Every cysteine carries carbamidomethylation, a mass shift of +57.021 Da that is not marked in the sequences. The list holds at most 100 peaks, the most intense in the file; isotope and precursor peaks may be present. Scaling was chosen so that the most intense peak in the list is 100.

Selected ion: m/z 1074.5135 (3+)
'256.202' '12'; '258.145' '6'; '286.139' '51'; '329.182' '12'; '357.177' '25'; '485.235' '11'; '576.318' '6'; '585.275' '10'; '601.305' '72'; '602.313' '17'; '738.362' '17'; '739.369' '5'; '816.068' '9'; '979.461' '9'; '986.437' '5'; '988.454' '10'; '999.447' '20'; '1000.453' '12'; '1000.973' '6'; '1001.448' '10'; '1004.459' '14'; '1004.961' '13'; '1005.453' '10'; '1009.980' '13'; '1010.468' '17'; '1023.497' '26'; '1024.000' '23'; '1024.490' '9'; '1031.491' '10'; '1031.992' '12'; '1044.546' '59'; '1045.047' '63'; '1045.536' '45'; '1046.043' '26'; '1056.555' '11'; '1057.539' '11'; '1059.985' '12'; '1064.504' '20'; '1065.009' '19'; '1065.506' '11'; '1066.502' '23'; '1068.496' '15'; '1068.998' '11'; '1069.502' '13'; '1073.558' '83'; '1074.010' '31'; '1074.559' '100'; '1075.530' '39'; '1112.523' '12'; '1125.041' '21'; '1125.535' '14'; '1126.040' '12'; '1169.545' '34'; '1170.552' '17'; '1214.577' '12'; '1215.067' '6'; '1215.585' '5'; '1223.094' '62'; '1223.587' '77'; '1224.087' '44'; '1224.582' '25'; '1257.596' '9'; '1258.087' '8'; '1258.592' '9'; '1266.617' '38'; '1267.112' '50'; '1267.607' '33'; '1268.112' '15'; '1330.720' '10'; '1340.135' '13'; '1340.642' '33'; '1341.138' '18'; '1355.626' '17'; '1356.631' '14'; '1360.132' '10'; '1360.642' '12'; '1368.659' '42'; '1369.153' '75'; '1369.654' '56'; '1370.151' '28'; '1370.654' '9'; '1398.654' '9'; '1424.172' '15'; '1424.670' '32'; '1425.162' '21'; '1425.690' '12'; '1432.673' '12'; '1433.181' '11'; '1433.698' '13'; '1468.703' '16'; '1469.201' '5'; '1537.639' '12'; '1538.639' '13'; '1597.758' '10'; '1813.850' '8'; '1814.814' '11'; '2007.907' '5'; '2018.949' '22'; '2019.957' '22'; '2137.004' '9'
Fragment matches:
  601.31 y5
  738.36 y6 +H
  999.45 y8 +CT
  1112.52 y9 +L
  1169.55 y10 +G
  585.28 y10++
  1355.63 y11 +W
  1468.70 y12 +L
  1597.76 y13 +E
  1813.85 y15 +TD
  2007.91 y17 +GH
  1004.46 y17++
  1068.50 y18++ +Q
  1125.04 y19++ +I
  1223.09 y21++ +PV
  1266.62 y22++ +S
  1340.14 y23++ +F
  1368.66 y24++ +G
  1432.67 y25++ +Q
  286.14 b3 +GDL
  357.18 b4 +A
  485.24 b5 +Q
  1059.99 y18-NH3++
  1214.58 y21-NH3++
  1257.60 y22-H2O++
  1360.13 y24-NH3++
  1424.17 y25-NH3++
  258.15 a3
  329.18 a4
  602.31 y5 isotope
  739.37 y6 isotope
  1000.45 y8 isotope
  1001.45 y8 2nd isotope
  1004.96 y17++ isotope
  1069.00 y18++ isotope
  1069.50 y18++ 2nd isotope
  1125.54 y19++ isotope
  1126.04 y19++ 2nd isotope
  1170.55 y10 isotope
  1223.59 y21++ isotope
  1224.09 y21++ 2nd isotope
  1224.58 y21++ 3rd isotope
  1258.09 y22-H2O++ isotope
  1258.59 y22-H2O++ 2nd isotope
  1267.11 y22++ isotope
  1267.61 y22++ 2nd isotope
  1268.11 y22++ 3rd isotope
  1340.64 y23++ isotope
  1341.14 y23++ 2nd isotope
  1356.63 y11 isotope
  1360.64 y24-NH3++ isotope
  1369.15 y24++ isotope
  1369.65 y24++ 2nd isotope
  1370.15 y24++ 3rd isotope
  1424.67 y25-NH3++ isotope
  1425.16 y25-NH3++ 2nd isotope
  1433.18 y25++ isotope
Candidates:
1) GDLAQGFSPVIQGHTDELWGLCTHPSQNR isolated at M+1: 0.90
Modified residues: only the fixed ones; Molecular formula: C139H210N42O45S; Calculated mass: 3219.5156 Da; Matched intensity: 59%; Species: Homo sapiens; Observed mass: 3220.519 Da (M+1 peak); Order not shown by the fragments: G1-L3, P9-V10, G13-H14, T15-D16, C22-T23, P25-R29

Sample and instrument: Organism(s): Homo sapiens. Sample details: run type: fraction series; strain: MHCC97H; material: cells; health: hepatocellular carcinoma; method: Q Exactive, data-dependent LC-MS/MS; fraction: fraction 11. Method used for fragmentation: HCD.